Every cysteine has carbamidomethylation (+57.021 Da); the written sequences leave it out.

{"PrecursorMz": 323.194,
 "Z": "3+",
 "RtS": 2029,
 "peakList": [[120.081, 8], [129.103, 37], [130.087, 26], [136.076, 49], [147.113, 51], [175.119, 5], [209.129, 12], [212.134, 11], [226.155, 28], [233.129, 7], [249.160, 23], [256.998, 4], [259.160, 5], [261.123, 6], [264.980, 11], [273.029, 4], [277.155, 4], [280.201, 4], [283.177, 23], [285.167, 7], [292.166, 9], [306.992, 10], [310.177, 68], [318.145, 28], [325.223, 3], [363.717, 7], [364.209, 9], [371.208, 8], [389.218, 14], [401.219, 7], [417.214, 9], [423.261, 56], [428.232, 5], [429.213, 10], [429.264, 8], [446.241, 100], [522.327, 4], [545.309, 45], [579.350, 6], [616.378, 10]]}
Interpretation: KPYGVLYK
Confidence in the match: high
Other contenders: n/a
Molecular formula: C48H74N10O11 | Intensity explained: 83% | Backbone bonds with an ion: 6 of 7 | From protein: Ribosome production factor 2 homolog (RPF2, Q9H7B2) | Protein positions: 57-64 | Organism: Homo sapiens | Neutral mass: 966.560 Da
Annotation:
* 129.103 = y1-H2O
* 130.087 = y1-NH3
* 136.076 = imm Y
* 147.113 = y1
* 209.129 = b2-NH3
* 212.134 = y3++
* 226.155 = b2
* 233.129 = int PY-CO
* 249.160 = int LY-CO
* 261.123 = int PY
* 277.155 = int LY
* 292.166 = y2-H2O
* 310.177 = y2
* 318.145 = int PYG
* 371.208 = b3-H2O
* 389.218 = b3
* 417.214 = int PYGV
* 423.261 = y3
* 428.232 = b4-H2O
* 429.213 = b4-NH3
* 446.241 = b4
* 522.327 = y4
* 545.309 = b5
* 579.350 = y5

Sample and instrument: Sampled organism(s): Homo sapiens. Proteolytic enzyme: trypsin. The spectra were recorded with HCD fragmentation.